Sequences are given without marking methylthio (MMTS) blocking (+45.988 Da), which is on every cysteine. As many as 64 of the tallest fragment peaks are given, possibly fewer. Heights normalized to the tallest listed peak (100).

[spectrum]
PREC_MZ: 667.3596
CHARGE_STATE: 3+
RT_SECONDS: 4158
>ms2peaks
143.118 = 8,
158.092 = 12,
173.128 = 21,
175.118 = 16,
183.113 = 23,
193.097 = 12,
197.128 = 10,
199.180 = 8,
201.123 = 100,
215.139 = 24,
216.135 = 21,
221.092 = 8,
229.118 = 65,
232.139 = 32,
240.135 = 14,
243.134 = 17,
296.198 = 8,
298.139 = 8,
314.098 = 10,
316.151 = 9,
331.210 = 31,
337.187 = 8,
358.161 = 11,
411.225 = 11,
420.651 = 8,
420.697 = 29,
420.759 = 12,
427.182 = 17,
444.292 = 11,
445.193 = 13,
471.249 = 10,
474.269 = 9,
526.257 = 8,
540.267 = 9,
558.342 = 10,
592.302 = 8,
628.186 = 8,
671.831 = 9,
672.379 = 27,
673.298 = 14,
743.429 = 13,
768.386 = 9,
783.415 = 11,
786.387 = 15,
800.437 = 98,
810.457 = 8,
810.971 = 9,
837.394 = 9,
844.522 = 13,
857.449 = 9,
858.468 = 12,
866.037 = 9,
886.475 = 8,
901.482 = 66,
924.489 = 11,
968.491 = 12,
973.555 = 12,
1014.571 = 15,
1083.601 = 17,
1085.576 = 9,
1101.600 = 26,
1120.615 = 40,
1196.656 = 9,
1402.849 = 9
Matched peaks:
y1 +R: 175.118
y2 +G: 232.139
y3 +V: 331.210
y4 +I: 444.292
y5 +N: 558.342
y6 +N: 672.379
y8 +GA: 800.437
y9 +T: 901.482
y10 +L: 1014.571
y11 +S: 1101.600
y17++: 886.475
b2 +VE: 229.118
b4 +IE: 471.249
b6 +DS: 673.298
b7 +I: 786.387
y1-NH3: 158.092
y8-NH3: 783.415
y11-H2O: 1083.601
y12-H2O: 1196.656
b7-H2O: 768.386
b9-H2O: 968.491
a2: 201.123
int(LT-H2O): 197.128
int(LT): 215.139
int(EI): 243.134
int(DSI-H2O): 298.139
int(DSI): 316.151
int(IED): 358.161
int(IEDS): 445.193
Best candidate: VEIEDSIISLTGANNIVGR
Conf.: very high
Modifications: none; Chemical formula: C85H146N24O31; Mass error: -0.8 ppm; Bond coverage: 14 of 18; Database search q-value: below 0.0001; Order taken from the database: V1-E2, I3-E4, D5-S6, G12-A13

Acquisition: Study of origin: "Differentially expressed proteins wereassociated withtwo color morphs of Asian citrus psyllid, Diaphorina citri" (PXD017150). Material from Diaphorina citri was analysed. The digest was prepared with trypsin. The mass spectrometer used for acquisition was Q Exactive.